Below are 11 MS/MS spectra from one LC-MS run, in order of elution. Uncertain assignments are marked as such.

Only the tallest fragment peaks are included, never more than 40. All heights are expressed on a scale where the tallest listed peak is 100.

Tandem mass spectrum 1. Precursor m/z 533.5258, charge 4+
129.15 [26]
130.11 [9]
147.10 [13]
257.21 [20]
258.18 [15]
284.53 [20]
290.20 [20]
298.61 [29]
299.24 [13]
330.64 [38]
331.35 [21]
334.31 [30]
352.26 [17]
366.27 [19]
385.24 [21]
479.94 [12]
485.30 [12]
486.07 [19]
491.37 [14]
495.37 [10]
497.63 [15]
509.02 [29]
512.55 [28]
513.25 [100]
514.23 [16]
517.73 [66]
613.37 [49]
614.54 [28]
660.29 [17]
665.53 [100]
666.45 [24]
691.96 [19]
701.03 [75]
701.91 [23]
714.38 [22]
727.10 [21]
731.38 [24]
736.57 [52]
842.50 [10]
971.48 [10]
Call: IRDQM[Oxidation]AATEQEKTPLQQK (prob. 0.99)
Calculated monoisotopic mass: 2130.0739 Da
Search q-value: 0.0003
Peaks accounted for: y1-H2O 129.15, y1 147.10, b4(2+) or y2-H2O 257.21, b5(2+) 330.64, b6(2+) 366.27, b3 385.24, y13(3+) 491.37, b4-H2O 495.37, b4 513.25, b4+i 514.23, y5 613.37, b5 660.29, y11(2+) 665.53, y12-H2O(2+) 691.96, y12(2+) 701.03, y6 714.38, b6 731.38, y13(2+) 736.57, y7 842.50, y8 971.48

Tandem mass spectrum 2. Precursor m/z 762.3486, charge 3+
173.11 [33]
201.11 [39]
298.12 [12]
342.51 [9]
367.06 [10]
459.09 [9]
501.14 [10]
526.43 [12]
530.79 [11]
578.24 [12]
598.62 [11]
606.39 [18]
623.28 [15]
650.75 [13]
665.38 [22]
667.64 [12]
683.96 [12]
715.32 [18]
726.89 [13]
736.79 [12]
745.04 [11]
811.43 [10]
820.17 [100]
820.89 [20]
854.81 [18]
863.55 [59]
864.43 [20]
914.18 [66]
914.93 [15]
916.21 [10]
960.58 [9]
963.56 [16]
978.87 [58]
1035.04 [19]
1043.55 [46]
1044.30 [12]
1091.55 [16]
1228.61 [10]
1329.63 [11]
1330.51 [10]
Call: AEEETSPLVTHQNQEENSSR (prob. 0.99)
Calculated monoisotopic mass: 2284.0204 Da
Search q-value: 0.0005
Protein: Neutral amino acid transporter A isoform X1 (slc1a4, A0ACD6B5C4)
Peaks accounted for: a2 173.11, b2 201.11, b4 459.09, y11(2+) 665.38, y12(2+) 715.32, y14(2+) 820.17, y15(2+) 863.55, y16(2+) 914.18, y8 963.56, y17(2+) 978.87, y9 1091.55, y10 1228.61, y11 1329.63, y11+i 1330.51

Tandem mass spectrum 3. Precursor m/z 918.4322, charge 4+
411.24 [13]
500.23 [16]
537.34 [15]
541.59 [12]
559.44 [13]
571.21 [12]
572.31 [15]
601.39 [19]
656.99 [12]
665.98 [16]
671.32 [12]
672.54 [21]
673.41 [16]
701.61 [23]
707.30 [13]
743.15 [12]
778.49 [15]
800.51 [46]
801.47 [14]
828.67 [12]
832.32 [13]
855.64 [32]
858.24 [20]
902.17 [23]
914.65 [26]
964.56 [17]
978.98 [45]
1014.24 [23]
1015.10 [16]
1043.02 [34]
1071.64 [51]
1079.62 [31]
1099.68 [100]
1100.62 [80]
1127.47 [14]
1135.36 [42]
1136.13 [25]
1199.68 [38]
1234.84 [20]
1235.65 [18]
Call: ISEIVDEERDQSAENSLSAETGTDTHIAASNPQR (prob. 0.90)
Calculated monoisotopic mass: 3669.6990 Da
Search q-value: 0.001
Protein: Tripartite motif-containing protein 29 isoform X3 (ftr87, A0AC58HYY6)
Peaks accounted for: y5 601.39, y6 672.54, b12(2+) 701.61, b16(2+) 902.17, b9 1071.64, y22(2+) 1135.36

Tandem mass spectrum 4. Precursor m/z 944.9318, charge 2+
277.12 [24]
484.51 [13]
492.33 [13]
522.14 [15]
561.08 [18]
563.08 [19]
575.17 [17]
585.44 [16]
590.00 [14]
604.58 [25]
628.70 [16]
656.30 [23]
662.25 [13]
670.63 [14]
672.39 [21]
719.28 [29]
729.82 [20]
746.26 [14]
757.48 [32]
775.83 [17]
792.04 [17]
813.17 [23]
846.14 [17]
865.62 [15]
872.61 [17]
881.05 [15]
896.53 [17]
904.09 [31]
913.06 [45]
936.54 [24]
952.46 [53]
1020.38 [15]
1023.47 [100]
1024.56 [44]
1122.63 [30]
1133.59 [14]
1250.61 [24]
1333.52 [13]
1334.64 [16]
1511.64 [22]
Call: M[Oxidation]ETNM[Oxidation]QVASFAYSHIK (prob. 0.99)
Calculated monoisotopic mass: 1887.8495 Da
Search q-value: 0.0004
Protein: Vitellogenin 2 (vtg2, Q1MTC4)
Peaks accounted for: b2 277.12, y4 484.51, b4 492.33, y7 865.62, y8 952.46, y9 1023.47, y9+i 1024.56, y10 1122.63, y11 1250.61, y13 1511.64

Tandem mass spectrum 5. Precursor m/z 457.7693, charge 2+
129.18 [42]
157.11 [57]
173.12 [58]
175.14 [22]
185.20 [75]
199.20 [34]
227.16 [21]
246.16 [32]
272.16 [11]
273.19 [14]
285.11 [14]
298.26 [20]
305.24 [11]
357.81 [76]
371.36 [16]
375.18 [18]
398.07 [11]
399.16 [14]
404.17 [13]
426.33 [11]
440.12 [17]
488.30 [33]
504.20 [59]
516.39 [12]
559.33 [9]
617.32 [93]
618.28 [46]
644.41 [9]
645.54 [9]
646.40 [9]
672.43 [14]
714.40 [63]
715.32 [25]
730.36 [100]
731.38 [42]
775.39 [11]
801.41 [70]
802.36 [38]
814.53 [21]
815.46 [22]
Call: LALLEEAR (prob. 0.99)
Calculated monoisotopic mass: 913.5233 Da
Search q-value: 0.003
Protein: Ezrin a (ezra, Q503E6)
Peaks accounted for: a2 or y1-H2O 157.11, y1 175.14, b2 185.20, y2 246.16, b3 298.26, y3 375.18, y4 504.20, y5 617.32, y5+i 618.28, y6 730.36, y6+i 731.38, y7 801.41, y7+i 802.36

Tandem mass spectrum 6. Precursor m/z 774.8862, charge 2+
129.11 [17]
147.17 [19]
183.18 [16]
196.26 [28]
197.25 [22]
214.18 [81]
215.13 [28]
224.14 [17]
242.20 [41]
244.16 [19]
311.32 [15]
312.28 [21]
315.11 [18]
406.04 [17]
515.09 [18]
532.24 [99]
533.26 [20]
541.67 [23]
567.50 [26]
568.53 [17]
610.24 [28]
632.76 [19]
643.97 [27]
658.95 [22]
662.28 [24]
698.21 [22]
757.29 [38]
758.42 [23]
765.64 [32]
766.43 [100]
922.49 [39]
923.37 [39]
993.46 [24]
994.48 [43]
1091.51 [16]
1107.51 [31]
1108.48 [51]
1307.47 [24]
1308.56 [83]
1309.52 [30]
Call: QISINAFNEPNSSK (prob. 0.90)
Calculated monoisotopic mass: 1547.7580 Da
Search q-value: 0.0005
Protein: SWI/SNF-related matrix-associated actin-dependent regulator of chromatin subfamily A member 5 (smarca5, B8A552)
Peaks accounted for: y1-H2O 129.11, y1 147.17, a2 214.18, b2-H2O 224.14, b2 242.20, b3-NH3 312.28, y5 532.24, y5+i 533.26, b6-NH3 610.24, prec-H2O(2+) 765.64, y8 922.49, y9 993.46, y10 1107.51

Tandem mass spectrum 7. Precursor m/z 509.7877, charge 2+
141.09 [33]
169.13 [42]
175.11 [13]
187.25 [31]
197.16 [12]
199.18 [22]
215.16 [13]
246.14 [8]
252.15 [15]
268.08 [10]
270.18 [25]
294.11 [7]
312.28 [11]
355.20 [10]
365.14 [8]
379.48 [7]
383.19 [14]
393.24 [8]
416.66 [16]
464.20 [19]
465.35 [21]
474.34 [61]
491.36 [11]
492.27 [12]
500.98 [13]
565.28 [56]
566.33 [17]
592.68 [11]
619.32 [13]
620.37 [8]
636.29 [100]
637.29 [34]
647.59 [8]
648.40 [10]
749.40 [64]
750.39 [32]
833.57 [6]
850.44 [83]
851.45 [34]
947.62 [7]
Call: APTLATAFAR (prob. 0.99)
Calculated monoisotopic mass: 1017.5607 Da
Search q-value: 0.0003
Protein: Solute carrier family 43 member 2b isoform X1 (slc43a2b, A0ACD6B803)
Peaks accounted for: a2 141.09, b2 169.13, y1 175.11, y2 246.14, b3-H2O 252.15, b3 270.18, a4 355.20, b4-H2O 365.14, b4 383.19, y3 393.24, y8-H2O(2+) 416.66, y4 464.20, y9-H2O(2+) 465.35, y9(2+) 474.34, prec-H2O(2+) 500.98, y5 565.28, y5+i 566.33, y6-NH3 619.32, y6 636.29, y6+i 637.29, y7 749.40, y7+i 750.39, y8-NH3 833.57, y8 850.44, y8+i 851.45, y9 947.62

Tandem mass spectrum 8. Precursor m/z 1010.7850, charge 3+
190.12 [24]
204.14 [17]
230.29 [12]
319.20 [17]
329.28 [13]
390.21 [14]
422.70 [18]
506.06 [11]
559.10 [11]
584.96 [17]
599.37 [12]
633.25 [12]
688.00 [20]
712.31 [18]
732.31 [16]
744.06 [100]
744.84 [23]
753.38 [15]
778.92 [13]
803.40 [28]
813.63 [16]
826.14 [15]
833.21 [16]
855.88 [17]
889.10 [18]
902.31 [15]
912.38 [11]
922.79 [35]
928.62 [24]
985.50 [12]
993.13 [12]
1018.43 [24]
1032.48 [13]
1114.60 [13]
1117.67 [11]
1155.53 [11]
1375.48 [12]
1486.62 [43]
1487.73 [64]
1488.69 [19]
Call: [Acetyl]-M[Oxidation]EAEQNQEVQEAVPETQEVAAQQEEK (prob. 0.90)
Calculated monoisotopic mass: 3029.3408 Da
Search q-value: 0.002
Protein: 2',3'-cyclic-nucleotide 3'-phosphodiesterase (cnp, A0AC58J1L0)
Peaks accounted for: b1 190.12, b2 319.20, b3 390.21, b11(2+) 688.00, y6 732.31, y13(2+) 744.06, y7 803.40, b7 889.10, y8 902.31, b8 1018.43, b19(2+) 1114.60, b9 1117.67, y13 1486.62

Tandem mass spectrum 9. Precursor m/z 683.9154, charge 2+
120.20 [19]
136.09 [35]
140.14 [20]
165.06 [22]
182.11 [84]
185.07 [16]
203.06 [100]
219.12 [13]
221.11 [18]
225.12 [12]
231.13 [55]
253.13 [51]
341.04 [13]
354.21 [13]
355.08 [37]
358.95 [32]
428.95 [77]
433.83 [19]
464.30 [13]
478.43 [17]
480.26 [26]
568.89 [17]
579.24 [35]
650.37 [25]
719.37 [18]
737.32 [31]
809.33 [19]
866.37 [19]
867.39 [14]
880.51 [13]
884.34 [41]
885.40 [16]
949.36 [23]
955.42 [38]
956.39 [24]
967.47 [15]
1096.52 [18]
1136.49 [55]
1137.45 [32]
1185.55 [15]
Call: unassigned

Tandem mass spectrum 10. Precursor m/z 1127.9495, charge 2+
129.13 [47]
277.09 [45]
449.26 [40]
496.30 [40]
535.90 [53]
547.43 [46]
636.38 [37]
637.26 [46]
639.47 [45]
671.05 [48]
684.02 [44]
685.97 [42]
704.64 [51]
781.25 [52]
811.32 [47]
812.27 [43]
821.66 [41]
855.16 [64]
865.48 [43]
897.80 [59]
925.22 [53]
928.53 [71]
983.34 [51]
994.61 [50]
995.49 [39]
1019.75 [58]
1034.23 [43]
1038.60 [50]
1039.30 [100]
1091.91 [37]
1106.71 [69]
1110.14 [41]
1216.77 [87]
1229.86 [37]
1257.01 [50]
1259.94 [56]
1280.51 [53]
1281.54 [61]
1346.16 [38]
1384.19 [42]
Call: FEMC[Carbamidomethyl]EDYPSIQAM[Oxidation]GWC[Carbamidomethyl]SK (prob. 0.90)
Calculated monoisotopic mass: 2253.8839 Da
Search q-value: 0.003
Protein: Beta-crystallin A2 (cryba2b, Q45FX9)
Peaks accounted for: y1-H2O 129.13, b2 277.09, y5 637.26, y7 855.16, y8 983.34, y11 1280.51

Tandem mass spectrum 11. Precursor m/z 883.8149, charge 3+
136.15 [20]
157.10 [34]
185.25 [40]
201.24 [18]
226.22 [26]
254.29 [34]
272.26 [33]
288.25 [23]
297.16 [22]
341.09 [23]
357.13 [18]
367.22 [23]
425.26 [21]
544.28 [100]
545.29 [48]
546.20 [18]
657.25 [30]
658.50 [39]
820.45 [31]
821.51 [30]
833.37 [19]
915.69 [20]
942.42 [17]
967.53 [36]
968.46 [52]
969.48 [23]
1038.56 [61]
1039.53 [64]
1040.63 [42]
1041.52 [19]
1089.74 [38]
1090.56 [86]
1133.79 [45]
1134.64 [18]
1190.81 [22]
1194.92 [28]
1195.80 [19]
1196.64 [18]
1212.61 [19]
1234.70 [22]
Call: ALSLSPQAKPLGYEGVAFYLPTAQK (prob. 0.90)
Calculated monoisotopic mass: 2648.4214 Da
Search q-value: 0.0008
Protein: Vitellogenin 3, phosvitinless isoform X1 (vtg3, A0AC58GPD5)
Peaks accounted for: Imm-Y 136.15, a2 157.10, b2 185.25, b3 272.26, b4-H2O 367.22, y5 544.28, y5+i 545.29, y6 657.25, y7 820.45, b17-H2O(2+) or b17-NH3(2+) 833.37, b18(2+) 915.69, y8 967.53, y9 1038.56, y20(2+) 1089.74, y11 1194.92, y11+i 1195.80

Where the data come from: The sample material stems from Danio rerio. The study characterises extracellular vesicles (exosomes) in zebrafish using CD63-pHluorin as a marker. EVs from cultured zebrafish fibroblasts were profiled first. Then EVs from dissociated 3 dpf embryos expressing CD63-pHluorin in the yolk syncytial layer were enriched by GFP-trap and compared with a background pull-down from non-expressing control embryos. Protease: trypsin. Acquisition: HCD on LTQ Orbitrap. Expect fragment mass errors of up to 0.5 m/z.